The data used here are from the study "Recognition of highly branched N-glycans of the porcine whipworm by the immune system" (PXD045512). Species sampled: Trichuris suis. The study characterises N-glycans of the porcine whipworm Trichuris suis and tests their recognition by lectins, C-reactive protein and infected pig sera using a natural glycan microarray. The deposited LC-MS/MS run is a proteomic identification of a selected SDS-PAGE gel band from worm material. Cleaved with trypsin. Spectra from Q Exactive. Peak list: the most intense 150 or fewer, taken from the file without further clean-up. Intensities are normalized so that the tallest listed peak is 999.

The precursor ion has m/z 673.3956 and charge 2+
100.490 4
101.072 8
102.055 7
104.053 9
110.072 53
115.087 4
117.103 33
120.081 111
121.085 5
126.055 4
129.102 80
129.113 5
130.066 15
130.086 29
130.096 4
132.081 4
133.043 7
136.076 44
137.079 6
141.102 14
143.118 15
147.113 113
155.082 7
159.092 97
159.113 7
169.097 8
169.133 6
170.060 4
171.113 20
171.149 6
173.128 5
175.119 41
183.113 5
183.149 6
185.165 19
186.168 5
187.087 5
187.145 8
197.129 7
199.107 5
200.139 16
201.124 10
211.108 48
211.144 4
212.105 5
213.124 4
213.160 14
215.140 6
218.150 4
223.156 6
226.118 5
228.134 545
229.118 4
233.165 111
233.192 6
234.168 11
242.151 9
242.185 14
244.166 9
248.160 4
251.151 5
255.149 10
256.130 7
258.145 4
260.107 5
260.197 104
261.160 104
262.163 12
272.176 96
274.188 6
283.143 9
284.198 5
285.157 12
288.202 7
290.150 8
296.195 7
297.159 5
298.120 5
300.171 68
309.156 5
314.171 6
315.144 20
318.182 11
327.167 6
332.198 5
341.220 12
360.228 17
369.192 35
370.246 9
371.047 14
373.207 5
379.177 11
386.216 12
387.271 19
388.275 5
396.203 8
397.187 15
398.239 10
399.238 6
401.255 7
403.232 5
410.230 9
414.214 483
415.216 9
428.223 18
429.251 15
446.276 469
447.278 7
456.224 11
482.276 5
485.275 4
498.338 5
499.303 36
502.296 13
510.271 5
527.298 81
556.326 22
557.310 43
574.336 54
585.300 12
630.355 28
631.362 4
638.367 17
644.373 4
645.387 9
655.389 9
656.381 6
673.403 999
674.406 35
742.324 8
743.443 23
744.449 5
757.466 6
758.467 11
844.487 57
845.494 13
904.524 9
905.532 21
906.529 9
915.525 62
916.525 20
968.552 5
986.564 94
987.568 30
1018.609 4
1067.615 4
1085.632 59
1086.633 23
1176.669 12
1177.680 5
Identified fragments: y1 (175.12), y2 (274.19), y3 (387.27), y5 (630.36), y6 (743.44), y8 (915.53), y9 (986.56), y10 (1085.63), b2 (261.16), b3 (360.23), b8 (844.49), y3-17 (370.25), y4-17 (485.28), y9-18 (968.55), y10-18 (1067.62), a2 (233.17), Q immonium (101.07), F immonium (120.08), R immonium (129.11), F immonium+i (121.09), a2+i (234.17), b2+i (262.16), y3+i (388.28), y5+i (631.36), y6+i (744.45), b8+i (845.49), y8+i (916.53), y9+i (987.57), y10+i (1086.63)
Suggested sequence: FLVAATLQDIVR
Reliability: 0.99
Elemental formula: C62H104N16O17
Precursor error: +0.1 ppm
Intensity explained: 17%
Backbone bonds with an ion: 9 of 11
Neutral mass: 1344.777 Da